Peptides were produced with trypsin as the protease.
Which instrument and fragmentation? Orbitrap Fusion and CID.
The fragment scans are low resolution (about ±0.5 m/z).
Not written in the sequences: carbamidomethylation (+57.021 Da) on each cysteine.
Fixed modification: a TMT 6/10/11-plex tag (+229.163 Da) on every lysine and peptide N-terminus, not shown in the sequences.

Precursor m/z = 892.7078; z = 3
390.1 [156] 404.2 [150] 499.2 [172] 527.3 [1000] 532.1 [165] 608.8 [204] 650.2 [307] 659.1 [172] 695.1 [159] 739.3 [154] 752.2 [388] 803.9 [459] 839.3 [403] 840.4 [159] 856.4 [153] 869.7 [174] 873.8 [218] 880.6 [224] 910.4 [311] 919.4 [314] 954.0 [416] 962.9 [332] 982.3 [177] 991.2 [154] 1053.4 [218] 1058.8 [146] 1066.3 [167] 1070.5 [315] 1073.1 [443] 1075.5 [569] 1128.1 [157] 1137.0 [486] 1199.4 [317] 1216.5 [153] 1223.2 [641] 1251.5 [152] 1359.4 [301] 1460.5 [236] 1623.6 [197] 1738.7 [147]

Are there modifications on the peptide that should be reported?
No, nothing to report.

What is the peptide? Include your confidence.
CHPGTGVDYTCECASGYQGDGR
Chance of being right: 0.99

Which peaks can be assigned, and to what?
- b1+, 390.1
- y4+, 404.2
- a2+, 499.2
- b2+, 527.3
- y5+, 532.1
- b9++, 608.8
- b10++, 659.1
- y6+, 695.1
- b11++, 739.3
- y7+, 752.2
- b12++, 803.9
- y8+, 839.3
- y8+ isotope, 840.4
- y15++, 869.7
- y9+, 910.4
- y16++ or b14++, 919.4
- b15-H2O++, 954.0
- b15++, 962.9
- b16-H2O++, 982.3
- b16++, 991.2
- b8+ or y10-NH3+, 1053.4
- y20-H2O++, 1066.3
- y10+, 1070.5
- b17++, 1073.1
- y20++, 1075.5
- b18-H2O++, 1128.1
- b18++, 1137.0
- y11+, 1199.4
- b9+, 1216.5
- b20++, 1223.2
- b21++, 1251.5
- y12+, 1359.4
- y13+, 1460.5
- y14+, 1623.6
- y15+ or a13+, 1738.7

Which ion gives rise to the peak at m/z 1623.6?
It is y14+ at m/z 1623.6: the last 14 residues (YTCECASGYQGDGR), charge 1+.

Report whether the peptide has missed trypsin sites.
None.

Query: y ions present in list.
y4, y5, y6, y7, y8, y9, y10, y11, y12, y13, y14, y15 and y20.

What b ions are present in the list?
b1, b2, b9, b10, b11, b12, b15, b16, b17, b18, b20 and b21.